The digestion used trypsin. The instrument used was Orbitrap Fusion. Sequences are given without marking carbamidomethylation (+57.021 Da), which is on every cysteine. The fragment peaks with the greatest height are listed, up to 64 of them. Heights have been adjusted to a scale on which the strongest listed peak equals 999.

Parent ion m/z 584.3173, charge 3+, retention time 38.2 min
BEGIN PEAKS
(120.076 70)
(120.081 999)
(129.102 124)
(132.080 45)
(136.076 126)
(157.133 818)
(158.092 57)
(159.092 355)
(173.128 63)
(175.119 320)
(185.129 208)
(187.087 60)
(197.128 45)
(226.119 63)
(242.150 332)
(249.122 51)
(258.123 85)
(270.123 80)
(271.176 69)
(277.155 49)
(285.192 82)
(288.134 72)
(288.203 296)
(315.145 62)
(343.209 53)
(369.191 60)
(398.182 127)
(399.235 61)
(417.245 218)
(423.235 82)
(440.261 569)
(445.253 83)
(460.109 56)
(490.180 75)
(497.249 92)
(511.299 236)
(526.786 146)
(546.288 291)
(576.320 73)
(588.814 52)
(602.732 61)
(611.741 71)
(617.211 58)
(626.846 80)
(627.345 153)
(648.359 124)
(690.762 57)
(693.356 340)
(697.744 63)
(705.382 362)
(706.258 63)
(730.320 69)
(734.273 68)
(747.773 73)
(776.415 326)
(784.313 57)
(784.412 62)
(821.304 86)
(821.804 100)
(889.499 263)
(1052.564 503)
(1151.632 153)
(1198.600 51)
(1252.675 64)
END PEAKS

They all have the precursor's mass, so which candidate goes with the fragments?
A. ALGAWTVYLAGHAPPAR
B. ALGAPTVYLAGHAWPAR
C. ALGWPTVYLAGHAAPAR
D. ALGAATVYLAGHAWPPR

Final answer: A, ALGAWTVYLAGHAPPAR. Matched b and y ions stand at 17 for A, 7 for B, 4 for C and 3 for D.

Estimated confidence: 99%
Fragment assignments: imm Y (136.076); a2 (157.133); y1-NH3 (158.092); imm W (159.092); y1 (175.119); b2 (185.129); b3 (242.150); internal-AW (258.123); internal-WT-H2O (270.123); internal-YL (277.155); internal-WT (288.134); internal-GAW (315.145); y3 (343.209); y4-NH3 (423.235); y4 (440.261); y9^2 (445.253); y5 (511.299); y10^2 (526.786); y11^2 (576.320); y12^2 (626.846); y6 (648.359); y7 (705.382); y8 (776.415); y9 (889.499); y10 (1052.564); y11 (1151.632); y12 (1252.675)